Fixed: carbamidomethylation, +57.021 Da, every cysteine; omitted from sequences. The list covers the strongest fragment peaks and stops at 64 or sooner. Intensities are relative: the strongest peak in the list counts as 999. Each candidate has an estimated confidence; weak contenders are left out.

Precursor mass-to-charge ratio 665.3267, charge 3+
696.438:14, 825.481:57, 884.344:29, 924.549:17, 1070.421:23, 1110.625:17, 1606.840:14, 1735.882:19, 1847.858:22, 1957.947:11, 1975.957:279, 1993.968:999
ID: EEEHMIDWVEK[+86.0368]HVVK
Confidence: 40%
Other contenders: other (60%)
Observed mass: 1992.958 Da
Fragment annotation:
696.438 → y5+
825.481 → y6+
924.549 → y7+
1110.625 → y8+
1606.840 → y12+
1735.882 → y13+
884.344 → b7+
1070.421 → b8+
1847.858 → b14+
1993.968 → parent+

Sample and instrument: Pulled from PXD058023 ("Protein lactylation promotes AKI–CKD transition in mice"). Organism(s): Mus musculus. Experimental condition: material: kidney. The digesting enzyme was trypsin. Tandem mass spectra were obtained on timsTOF Pro. Charge deconvolution was applied to those fragments whose charge was readable.